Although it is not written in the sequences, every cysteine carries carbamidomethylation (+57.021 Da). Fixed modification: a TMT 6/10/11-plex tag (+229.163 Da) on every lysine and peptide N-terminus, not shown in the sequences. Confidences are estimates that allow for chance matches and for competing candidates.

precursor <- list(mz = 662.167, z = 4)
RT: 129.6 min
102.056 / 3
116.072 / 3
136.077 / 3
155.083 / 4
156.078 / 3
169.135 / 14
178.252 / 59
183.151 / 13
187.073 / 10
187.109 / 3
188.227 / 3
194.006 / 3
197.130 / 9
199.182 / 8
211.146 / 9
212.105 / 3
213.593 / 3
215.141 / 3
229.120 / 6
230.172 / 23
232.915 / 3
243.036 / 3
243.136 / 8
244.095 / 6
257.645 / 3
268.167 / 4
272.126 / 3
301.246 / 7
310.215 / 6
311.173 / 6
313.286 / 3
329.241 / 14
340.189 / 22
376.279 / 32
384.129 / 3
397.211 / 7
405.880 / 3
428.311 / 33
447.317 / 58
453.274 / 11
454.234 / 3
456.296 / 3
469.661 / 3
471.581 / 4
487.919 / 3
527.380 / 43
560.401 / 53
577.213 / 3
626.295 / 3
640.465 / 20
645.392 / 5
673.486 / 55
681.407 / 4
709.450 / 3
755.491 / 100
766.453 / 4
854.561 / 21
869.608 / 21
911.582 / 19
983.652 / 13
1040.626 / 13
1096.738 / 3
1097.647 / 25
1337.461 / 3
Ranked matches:
* VVVIDVGEGPLELINPVIIAK (0.50)
* VVVIDVGEGPIELINPVIIAK (0.50)
Marked peaks, taking the likeliest candidate:
102.056 / 3 (imm(E))
116.072 / 3 (n/a)
136.077 / 3 (n/a)
155.083 / 4 (GP internal)
156.078 / 3 (n/a)
169.135 / 14 (PV-CO internal)
178.252 / 59 (n/a)
183.151 / 13 (PL-CO internal)
187.073 / 10 (GE internal)
187.109 / 3 (n/a)
188.227 / 3 (n/a)
194.006 / 3 (n/a)
197.130 / 9 (PV internal)
199.182 / 8 (n/a)
211.146 / 9 (PL internal)
212.105 / 3 (NP internal)
213.593 / 3 (n/a)
215.141 / 3 (LE-CO internal)
229.120 / 6 (ID internal)
230.172 / 23 (cleaved tag)
232.915 / 3 (n/a)
243.036 / 3 (n/a)
243.136 / 8 (LE internal)
244.095 / 6 (GEG internal)
257.645 / 3 (n/a)
268.167 / 4 (GPL internal)
272.126 / 3 (DVG internal)
301.246 / 7 (a1)
310.215 / 6 (PVI internal)
311.173 / 6 (NPV internal)
313.286 / 3 (n/a)
329.241 / 14 (b1)
340.189 / 22 (PLE internal)
376.279 / 32 (y1)
384.129 / 3 (n/a)
397.211 / 7 (EGPL internal)
405.880 / 3 (n/a)
428.311 / 33 (b2)
447.317 / 58 (y2)
453.274 / 11 (PLEL internal)
454.234 / 3 (n/a)
456.296 / 3 (n/a)
469.661 / 3 (n/a)
471.581 / 4 (n/a)
487.919 / 3 (n/a)
527.380 / 43 (b3)
560.401 / 53 (y3)
577.213 / 3 (n/a)
626.295 / 3 (n/a)
640.465 / 20 (b4)
645.392 / 5 (n/a)
673.486 / 55 (y4)
681.407 / 4 (n/a)
709.450 / 3 (n/a)
755.491 / 100 (b5)
766.453 / 4 (n/a)
854.561 / 21 (b6)
869.608 / 21 (y6)
911.582 / 19 (b7)
983.652 / 13 (y7)
1040.626 / 13 (b8)
1096.738 / 3 (y8)
1097.647 / 25 (b9)
1337.461 / 3 (n/a)

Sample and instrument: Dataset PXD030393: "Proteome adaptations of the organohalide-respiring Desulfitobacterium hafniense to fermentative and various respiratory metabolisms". Material from Desulfitobacterium hafniense DCB-2 was analysed. Sample details: strain: DCB-2; material: cells; extract: OFF-Gel peptide fraction; fraction: 01. Proteins were subjected to digestion with trypsin. Fragmentation was carried out by HCD, with Orbitrap Fusion Lumos as the instrument.